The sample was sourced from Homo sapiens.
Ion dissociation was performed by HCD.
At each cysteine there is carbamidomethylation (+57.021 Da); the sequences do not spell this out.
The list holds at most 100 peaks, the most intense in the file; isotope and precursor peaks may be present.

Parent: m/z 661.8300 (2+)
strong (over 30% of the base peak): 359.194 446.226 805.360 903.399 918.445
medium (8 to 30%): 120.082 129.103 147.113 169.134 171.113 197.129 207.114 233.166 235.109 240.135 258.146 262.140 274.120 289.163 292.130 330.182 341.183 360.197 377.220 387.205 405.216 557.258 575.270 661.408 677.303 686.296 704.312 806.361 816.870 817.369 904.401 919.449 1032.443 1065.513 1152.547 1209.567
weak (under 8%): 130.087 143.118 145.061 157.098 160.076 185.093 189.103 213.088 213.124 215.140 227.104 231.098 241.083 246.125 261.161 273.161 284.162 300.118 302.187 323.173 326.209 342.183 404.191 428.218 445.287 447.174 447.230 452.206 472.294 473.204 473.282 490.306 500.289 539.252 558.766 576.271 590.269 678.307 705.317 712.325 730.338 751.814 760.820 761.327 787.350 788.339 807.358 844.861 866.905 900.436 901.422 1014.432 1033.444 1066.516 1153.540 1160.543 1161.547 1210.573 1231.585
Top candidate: LGSFLTEESPDK (prob. 99%)
Mods: none; Molecular formula: C58H91N13O22; Calculated mass: 1321.6402 Da; Mass error: +4.0 ppm; Share of listed intensity explained: 71%
Peak assignments: y1 = 147.113; y2 = 262.140; y3 = 359.194; y4 = 446.226; y5 = 575.270; y6 = 704.312; y7 = 805.360; y8 = 918.445; y9 = 1065.513; y10 = 1152.547; y11 = 1209.567; b2 = 171.113; b3 = 258.146; b4 = 405.216; y1-H2O = 129.103; y1-NH3 = 130.087; y3-H2O = 341.183; y4-H2O = 428.218; y5-H2O = 557.258; y6-H2O = 686.296; y7-H2O = 787.350; y7-NH3 = 788.339; y8-H2O = 900.436; y8-NH3 = 901.422; b3-H2O = 240.135; b4-H2O = 387.205; b5-H2O = 500.289; a2 = 143.118; a4 = 377.220; GS internal = 145.061; SP internal = 185.093; LT-H2O internal = 197.129; SF-CO internal = 207.114; PD internal = 213.088; LT internal = 215.140; TE internal = 231.098; FL-CO internal = 233.166; SF internal = 235.109; FL internal = 261.161; GSF-H2O internal = 274.120; GSF internal = 292.130; SPD internal = 300.118; TEES internal = 447.174; F immonium = 120.082; y3 iso1 = 360.197; y4 iso1 = 447.230; y5 iso1 = 576.271; y6 iso1 = 705.317; y7 iso1 = 806.361; y7 iso2 = 807.358; y8 iso1 = 919.449; y9 iso1 = 1066.516; y10 iso1 = 1153.540; y11 iso1 = 1210.573
Further peaks fit a co-eluting peptide: GVPVSGQEAKEPESWDGGR/3 at m/z 662.32, with b2 = 157.098; y3 = 289.163; y4 = 404.191; y5 = 590.269; y6 = 677.303; y8 = 903.399; y9 = 1032.443; y10 = 1160.543